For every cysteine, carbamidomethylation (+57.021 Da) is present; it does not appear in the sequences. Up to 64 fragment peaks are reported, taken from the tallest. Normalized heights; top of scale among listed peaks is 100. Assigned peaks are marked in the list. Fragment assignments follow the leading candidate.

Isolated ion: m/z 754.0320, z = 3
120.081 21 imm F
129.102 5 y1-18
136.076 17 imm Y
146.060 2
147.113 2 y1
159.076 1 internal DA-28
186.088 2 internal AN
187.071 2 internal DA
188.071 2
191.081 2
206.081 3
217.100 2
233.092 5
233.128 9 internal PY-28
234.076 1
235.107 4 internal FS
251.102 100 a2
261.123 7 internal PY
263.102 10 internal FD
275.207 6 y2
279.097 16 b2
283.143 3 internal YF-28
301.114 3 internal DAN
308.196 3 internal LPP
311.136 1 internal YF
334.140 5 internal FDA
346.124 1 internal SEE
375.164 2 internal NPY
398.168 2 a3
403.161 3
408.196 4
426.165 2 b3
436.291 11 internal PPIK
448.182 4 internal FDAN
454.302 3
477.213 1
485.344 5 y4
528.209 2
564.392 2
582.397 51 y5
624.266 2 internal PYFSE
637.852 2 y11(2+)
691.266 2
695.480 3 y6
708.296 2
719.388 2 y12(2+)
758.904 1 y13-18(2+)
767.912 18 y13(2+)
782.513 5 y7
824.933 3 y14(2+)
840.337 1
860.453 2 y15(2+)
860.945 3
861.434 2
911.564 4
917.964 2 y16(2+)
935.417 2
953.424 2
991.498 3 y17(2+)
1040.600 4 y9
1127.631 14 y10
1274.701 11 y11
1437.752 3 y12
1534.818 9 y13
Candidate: DYFDANPYFSEESLPPIKK
Confidence: 99%
Matched intensity: 88%
Backbone bonds with an ion: 15 of 18
Observed mass: 2259.074 Da
Stretches of unproven order: D1-Y2, P16-I17

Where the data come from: Sample conditions: run type: standard. The data were collected using HCD fragmentation. No biological sample was used; the peptides were synthesised.